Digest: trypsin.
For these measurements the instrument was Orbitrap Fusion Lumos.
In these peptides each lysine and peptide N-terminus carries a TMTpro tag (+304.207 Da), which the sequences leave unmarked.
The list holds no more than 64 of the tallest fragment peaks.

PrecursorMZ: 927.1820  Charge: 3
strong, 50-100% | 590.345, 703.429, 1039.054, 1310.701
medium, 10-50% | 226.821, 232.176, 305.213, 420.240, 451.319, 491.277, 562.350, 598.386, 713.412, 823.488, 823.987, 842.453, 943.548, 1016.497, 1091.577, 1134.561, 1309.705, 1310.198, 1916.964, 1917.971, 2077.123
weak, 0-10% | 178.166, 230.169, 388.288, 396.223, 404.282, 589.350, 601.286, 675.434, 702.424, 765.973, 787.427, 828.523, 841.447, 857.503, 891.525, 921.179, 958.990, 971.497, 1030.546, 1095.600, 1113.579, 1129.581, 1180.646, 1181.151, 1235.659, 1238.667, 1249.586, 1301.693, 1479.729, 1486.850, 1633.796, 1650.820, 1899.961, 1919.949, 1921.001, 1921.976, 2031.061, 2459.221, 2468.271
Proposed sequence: DAVIPGLQKDYEEDFK, 50% / DAVIPGIQKDYEEDFK, 50%
The I/L forms fit the peaks equally well.
Observed mass: 2778.524 Da
Peak identities (best match): 451.319 y1 | 598.386 y2 | 713.412 y3 | 842.453 y4 | 971.497 y5 | 1134.561 y6 | 1249.586 y7 | 841.447 y8^2 | 1039.054 y12^2 | 1095.600 y13^2 | 1180.646 y15^2 | 420.240 b1 | 491.277 b2 | 590.345 b3 | 703.429 b4 | 857.503 b6 | 765.973 b9^2 | 823.488 b10^2 | 1091.577 b14^2 | 1030.546 y12-NH3^2 | 562.350 a3 | 675.434 a4 | 921.179 precursor-H2O^3 | 396.223 internal-PGLQ | 828.523 internal-PGLQK | 943.548 internal-PGLQKD | 305.213 whole tag | 823.987 b10^2 M+1 | 1181.151 y15^2 M+1